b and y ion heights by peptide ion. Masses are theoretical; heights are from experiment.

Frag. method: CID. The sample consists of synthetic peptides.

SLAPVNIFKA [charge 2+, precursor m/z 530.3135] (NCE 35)
-----
(201.123 40) b2
(218.150 8) y2
(272.160 40) b3
(365.218 8) y3
(369.213 2) b4
(394.737 28) y7++
(430.255 55) y8++
(468.282 2) b5
(478.302 1) y4
(485.790 19) b9++
(486.797 2) y9++
(582.325 3) b6
(592.345 3) y5
(691.414 3) y6
(695.409 9) b7
(788.466 100) y7
(842.477 24) b8
(859.504 66) y8
-----

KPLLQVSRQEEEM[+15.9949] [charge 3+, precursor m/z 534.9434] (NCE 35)
-----
(166.053 6) y1
(290.694 2) b5++
(295.096 4) y2
(340.229 2) b6++
(383.745 1) b7++
(419.174 9) y6++
(424.138 2) y3
(452.323 2) b4
(461.795 6) b8++
(462.690 1) y7++
(512.224 1) y8++
(525.825 8) b9++
(580.382 3) b5
(590.346 13) b10++
(654.867 22) b11++
(679.450 1) b6
(681.240 1) y5
(719.388 100) b12++
(737.864 1) y12++
(924.373 1) y7
-----

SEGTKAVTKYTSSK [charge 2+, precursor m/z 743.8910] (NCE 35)
-----
(217.082 4) b2
(234.145 3) y2
(274.103 2) b3
(321.177 8) y3
(375.151 9) b4
(422.225 13) y4
(451.751 2) b9++
(457.253 5) y8++
(492.772 2) y9++
(503.246 10) b5
(556.819 5) y10++
(574.283 22) b6
(583.806 3) b11++
(585.288 30) y5
(607.343 8) y11++
(627.322 6) b12++
(635.854 98) y12++
(670.838 16) b13++
(673.352 33) b7
(700.375 9) y13++
(713.383 27) y6
(774.399 11) b8
(814.430 60) y7
(902.494 14) b9
(913.499 52) y8
(984.536 100) y9
(1065.557 13) b10
(1112.631 18) y10
(1166.605 10) b11
(1213.679 2) y11
(1253.637 10) b12
(1270.700 7) y12
(1340.669 4) b13
-----

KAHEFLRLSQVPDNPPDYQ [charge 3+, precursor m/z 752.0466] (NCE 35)
-----
(310.140 5) y2
(498.293 1) b8++
(522.219 4) y4
(541.809 1) b9++
(605.838 5) b10++
(613.309 2) b5
(619.272 38) y5
(655.372 86) b11++
(703.899 9) b12++
(733.315 6) y6
(761.412 7) b13++
(818.434 100) b14++
(866.960 16) b15++
(915.487 2) b16++
(945.395 25) y8
(973.000 33) b17++
(1044.463 2) y9
(1054.532 56) b18++
(1063.519 1) y18++
(1309.738 2) b11
-----

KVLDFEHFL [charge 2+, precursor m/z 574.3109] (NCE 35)
-----
(228.171 4) b2
(228.644 4) b4++
(279.170 18) y2
(302.179 2) b5++
(341.255 5) b3
(404.187 1) y6++
(416.229 13) y3
(435.229 52) b7++
(456.282 21) b4
(460.729 4) y7++
(508.764 100) b8++
(510.263 18) y8++
(545.272 14) y4
(603.350 11) b5
(692.340 30) y5
(732.393 18) b6
(807.367 14) y6
(869.452 43) b7
(920.451 39) y7
(1016.520 2) b8
(1019.520 26) y8
-----

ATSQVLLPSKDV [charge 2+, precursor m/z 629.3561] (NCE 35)
-----
(233.113 4) y2
(361.208 3) y3
(448.240 3) y4
(487.251 7) b5
(499.798 1) y9++
(513.303 2) b10++
(543.314 1) y10++
(545.293 100) y5
(570.817 35) b11++
(593.838 2) y11++
(600.335 20) b6
(658.377 34) y6
(713.419 42) b7
(771.461 24) y7
(810.472 2) b8
(870.529 5) y8
(897.504 2) b9
(1025.599 11) b10
(1140.626 12) b11
-----

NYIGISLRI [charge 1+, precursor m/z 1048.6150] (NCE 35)
-----
(391.198 12) b3
(401.287 7) y3
(448.219 25) b4
(488.319 6) y4
(561.303 11) b5
(601.403 4) y5
(648.335 5) b6
(658.425 13) y6
(761.419 5) b7
(771.509 13) y7
(917.520 100) b8
(934.572 12) y8
-----